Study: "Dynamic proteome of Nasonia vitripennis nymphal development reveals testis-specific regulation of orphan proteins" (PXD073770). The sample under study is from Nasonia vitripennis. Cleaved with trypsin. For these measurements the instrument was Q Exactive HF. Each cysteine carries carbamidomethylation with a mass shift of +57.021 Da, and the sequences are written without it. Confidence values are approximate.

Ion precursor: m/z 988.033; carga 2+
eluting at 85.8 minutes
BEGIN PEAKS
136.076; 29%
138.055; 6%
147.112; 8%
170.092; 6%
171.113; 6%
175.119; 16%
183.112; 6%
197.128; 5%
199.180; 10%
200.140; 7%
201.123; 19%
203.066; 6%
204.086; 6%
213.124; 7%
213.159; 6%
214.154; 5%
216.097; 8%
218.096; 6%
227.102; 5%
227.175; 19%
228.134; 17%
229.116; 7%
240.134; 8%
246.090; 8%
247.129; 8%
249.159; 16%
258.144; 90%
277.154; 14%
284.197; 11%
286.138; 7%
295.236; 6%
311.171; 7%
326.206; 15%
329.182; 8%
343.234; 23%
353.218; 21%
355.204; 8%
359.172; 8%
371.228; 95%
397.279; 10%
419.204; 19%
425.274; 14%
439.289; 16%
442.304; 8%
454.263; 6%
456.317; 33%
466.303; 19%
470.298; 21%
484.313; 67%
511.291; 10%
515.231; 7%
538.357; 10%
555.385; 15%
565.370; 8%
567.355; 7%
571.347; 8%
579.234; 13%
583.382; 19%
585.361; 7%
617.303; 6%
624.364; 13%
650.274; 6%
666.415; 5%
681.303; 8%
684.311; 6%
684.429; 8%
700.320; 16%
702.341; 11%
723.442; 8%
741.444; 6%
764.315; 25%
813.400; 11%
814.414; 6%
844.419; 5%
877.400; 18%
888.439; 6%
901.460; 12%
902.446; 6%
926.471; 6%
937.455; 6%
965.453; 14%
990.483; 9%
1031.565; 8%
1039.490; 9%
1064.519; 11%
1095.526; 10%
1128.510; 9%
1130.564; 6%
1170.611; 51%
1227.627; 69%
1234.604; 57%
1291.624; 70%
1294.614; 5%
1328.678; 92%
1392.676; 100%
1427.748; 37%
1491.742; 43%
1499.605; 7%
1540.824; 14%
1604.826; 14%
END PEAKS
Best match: SGLLLVTGPFLINACPM[+15.9949]R (0.98)
Intensity explained: 71% | Bond coverage: 13 of 17 | From protein: Large ribosomal subunit protein eL6 (A0A7M7QWL5) | Protein's organism: Nasonia vitripennis | Neutral mass: 1974.051 Da
Labelled peaks:
171.113,internal-GL
175.119,y1
183.112,internal-VT-H2O
199.180,internal-LL-CO
200.140,internal-IN-CO
201.123,internal-VT
213.159,internal-LV
227.175,internal-LL
228.134,internal-IN
240.134,b3-H2O
258.144,b3
284.197,internal-GLL
343.234,a4
353.218,b4-H2O
371.228,b4
397.279,internal-GLLL
419.204,y3
456.317,a5
466.303,b5-H2O
484.313,b5
555.385,a6
565.370,b6-H2O
579.234,y4
583.382,b6
650.274,y5
666.415,b7-H2O
684.429,b7
700.320,y6-CH4SO
723.442,b8-H2O
741.444,b8
764.315,y6
813.400,y7-CH4SO
877.400,y7
990.483,y8
1170.611,y10-CH4SO
1227.627,y11-CH4SO
1234.604,y10
1291.624,y11
1328.678,y12-CH4SO
1392.676,y12
1427.748,y13-CH4SO
1491.742,y13
1540.824,y14-CH4SO
1604.826,y14